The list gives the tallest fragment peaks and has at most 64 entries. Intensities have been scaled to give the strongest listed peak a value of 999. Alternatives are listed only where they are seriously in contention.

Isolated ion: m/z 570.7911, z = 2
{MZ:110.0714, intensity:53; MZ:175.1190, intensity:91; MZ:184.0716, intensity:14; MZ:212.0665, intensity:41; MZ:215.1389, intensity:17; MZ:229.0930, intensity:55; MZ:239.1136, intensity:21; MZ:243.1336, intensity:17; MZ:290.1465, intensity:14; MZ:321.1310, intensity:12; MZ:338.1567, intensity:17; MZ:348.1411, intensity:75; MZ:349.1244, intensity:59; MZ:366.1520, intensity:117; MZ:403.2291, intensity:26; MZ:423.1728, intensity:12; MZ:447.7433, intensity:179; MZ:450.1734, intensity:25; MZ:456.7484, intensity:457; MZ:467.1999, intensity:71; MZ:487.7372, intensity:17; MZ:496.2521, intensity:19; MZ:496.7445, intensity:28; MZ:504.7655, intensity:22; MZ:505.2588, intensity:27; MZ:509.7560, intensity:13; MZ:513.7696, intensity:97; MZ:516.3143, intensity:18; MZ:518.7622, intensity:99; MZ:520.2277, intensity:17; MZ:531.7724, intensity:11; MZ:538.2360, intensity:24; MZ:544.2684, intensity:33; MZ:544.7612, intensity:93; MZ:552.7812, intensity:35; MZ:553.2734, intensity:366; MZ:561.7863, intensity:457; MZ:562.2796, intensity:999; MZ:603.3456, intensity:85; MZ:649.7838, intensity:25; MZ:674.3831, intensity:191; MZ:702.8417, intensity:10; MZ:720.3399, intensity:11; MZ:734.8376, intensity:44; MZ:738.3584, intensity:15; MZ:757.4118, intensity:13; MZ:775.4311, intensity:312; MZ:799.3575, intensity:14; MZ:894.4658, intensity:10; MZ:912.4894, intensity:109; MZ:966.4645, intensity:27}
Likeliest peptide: NNHTASILDR (0.99)
Mods: none
Molecular formula: C46H77N17O17
Precursor error: -0.6 ppm
Share of listed intensity explained: 80%
Measured neutral mass: 1139.568 Da
Order not fixed by the main ion series: none
Assigned peaks: imm(H) = 110.0714; y1+ = 175.1190; b2-NH3+ = 212.0665; b2+ = 229.0930; internal-HT = 239.1136; y2+ = 290.1465; a3+ = 338.1567; b3-H2O+ = 348.1411; b3-NH3+ = 349.1244; b3+ = 366.1520; y3+ = 403.2291; y8-H2O++ = 447.7433; b4-NH3+ = 450.1734; y8++ = 456.7484; b4+ = 467.1999; y9-H2O++ = 504.7655; y9-NH3++ = 505.2588; y9++ = 513.7696; y4+ = 516.3143; b5-H2O+ = 520.2277; b5+ = 538.2360; parent-H2O++ = 561.7863; parent-NH3++ = 562.2796; y5+ = 603.3456; y6+ = 674.3831; b7-H2O+ = 720.3399; b7+ = 738.3584; y7+ = 775.4311; y8+ = 912.4894; b9+ = 966.4645

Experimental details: Recorded for this sample: run type: standard. Peptides were fragmented with HCD. The sample consists of synthetic peptides.